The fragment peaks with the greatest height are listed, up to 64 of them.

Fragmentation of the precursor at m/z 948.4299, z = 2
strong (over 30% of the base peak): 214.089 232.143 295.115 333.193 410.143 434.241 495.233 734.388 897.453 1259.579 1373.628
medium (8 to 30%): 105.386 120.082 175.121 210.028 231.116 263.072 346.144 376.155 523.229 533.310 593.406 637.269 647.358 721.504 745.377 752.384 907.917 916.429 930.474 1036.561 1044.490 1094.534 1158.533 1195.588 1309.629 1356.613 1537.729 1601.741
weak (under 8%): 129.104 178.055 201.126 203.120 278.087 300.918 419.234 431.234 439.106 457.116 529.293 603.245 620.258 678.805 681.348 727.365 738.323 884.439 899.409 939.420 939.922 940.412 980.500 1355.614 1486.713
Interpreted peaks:
m/z 175.121: y1 +R
m/z 232.143: y2 +G
m/z 333.193: y3 +T
m/z 434.241: y4 +T
m/z 533.310: y5 +V
m/z 647.358: y6 +N
m/z 734.388: y7 +S
m/z 897.453: y8 +Y
m/z 1044.490: y9 +M[Oxidation]
m/z 1158.533: y10 +N
m/z 1259.579: y11 +T
m/z 1373.628: y12 +N
m/z 1486.713: y13 +I
m/z 1601.741: y14 +D
m/z 295.115: b2 +FM[Oxidation]
m/z 410.143: b3 +D
m/z 523.229: b4 +I
m/z 637.269: b5 +N
m/z 738.323: b6 +T
m/z 1094.534: y10-CH4SO
m/z 1195.588: y11-CH4SO
m/z 1309.629: y12-CH4SO
m/z 1355.614: y12-H2O
m/z 1356.613: y12-NH3
m/z 678.805: y12-NH3++
m/z 231.116: b2-CH4SO
m/z 346.144: b3-CH4SO
m/z 495.233: a4
m/z 916.429: precursor-CH4SO++
m/z 939.420: precursor-H2O++
m/z 939.922: precursor-NH3++
m/z 201.126: internal VT
m/z 263.072: internal M[Oxidation]D
m/z 376.155: internal M[Oxidation]DI
m/z 120.082: Imm-F
Match: FM[Oxidation]DINTNM[Oxidation]YSNVTTGR - 0.99
Formula: C78H122N22O29S2; Bond coverage: 14 of 15; Residues whose order the peaks leave open: F1-M2

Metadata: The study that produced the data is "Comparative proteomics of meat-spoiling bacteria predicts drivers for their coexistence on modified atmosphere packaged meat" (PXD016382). Enzyme: trypsin. These are HCD spectra acquired on Q Exactive HF-X.